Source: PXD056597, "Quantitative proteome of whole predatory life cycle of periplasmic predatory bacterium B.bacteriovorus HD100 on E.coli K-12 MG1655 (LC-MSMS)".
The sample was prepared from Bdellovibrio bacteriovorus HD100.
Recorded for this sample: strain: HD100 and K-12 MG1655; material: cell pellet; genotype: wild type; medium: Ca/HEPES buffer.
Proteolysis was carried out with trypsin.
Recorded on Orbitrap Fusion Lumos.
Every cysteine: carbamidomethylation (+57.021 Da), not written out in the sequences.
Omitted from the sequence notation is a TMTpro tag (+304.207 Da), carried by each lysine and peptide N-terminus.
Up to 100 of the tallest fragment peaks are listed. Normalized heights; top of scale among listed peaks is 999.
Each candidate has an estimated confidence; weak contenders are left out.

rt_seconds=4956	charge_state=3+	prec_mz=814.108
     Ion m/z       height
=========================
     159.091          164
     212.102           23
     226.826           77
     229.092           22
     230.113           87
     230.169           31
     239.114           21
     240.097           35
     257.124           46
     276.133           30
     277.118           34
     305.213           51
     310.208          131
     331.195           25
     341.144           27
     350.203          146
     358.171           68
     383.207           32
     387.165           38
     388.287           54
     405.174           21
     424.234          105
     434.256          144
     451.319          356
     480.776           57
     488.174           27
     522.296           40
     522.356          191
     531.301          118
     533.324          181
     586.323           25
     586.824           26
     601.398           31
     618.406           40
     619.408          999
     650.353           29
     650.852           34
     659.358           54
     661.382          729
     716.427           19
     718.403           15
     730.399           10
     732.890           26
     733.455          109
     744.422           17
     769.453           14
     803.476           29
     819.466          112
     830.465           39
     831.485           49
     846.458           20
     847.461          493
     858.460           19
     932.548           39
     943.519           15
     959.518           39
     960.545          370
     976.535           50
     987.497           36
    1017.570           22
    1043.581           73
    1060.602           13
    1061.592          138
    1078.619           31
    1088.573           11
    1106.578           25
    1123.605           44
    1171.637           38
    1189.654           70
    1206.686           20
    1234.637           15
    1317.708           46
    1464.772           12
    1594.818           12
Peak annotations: y3+ (619.408), b3+ (661.382), b4+ (847.461), b5+ (960.545), y1+ (451.319), y2+ (522.356), b2+ (533.324), imm(W) (159.091), b1+ (434.256), b6+ (1061.592), y3++ (310.208), a4+ (819.466), y4+ (733.455), internal TQ (230.113), b6-H2O+ (1043.581), b7+ (1189.654), internal TQQ (358.171), whole tag (305.213), y6+ (976.535), b8+ (1317.708), internal QQ (257.124), y7+ (1123.605), a5+ (932.548), y6-NH3+ (959.518), y5-NH3+ (830.465), b7-H2O+ (1171.637), internal QFE-H2O (387.165), internal FE (277.118), y3-H2O+ (601.398), internal QF (276.133), y7-NH3+ (1106.578), internal NP (212.102), internal NN (229.092), internal QFE (405.174), y4-NH3+ (716.427), y8-NH3+ (1234.637), b5-NH3+ (943.519), b9+ (1464.772)
Peptide call: EVQWLTQQFENNPAK
Assignment confidence: confident
Mods: only the fixed ones; Elemental formula: C98[13C]14H172N24[15N]4O32; Calculated mass: 2439.3044 Da; Backbone bonds with an ion: 13 of 14; From protein: oxoglutarate dehydrogenase (succinyl-transferring) (sucA, Q6MJP2); Position in protein: 140-154; Protein's organism: Bdellovibrio bacteriovorus; Observed mass: 2439.302 Da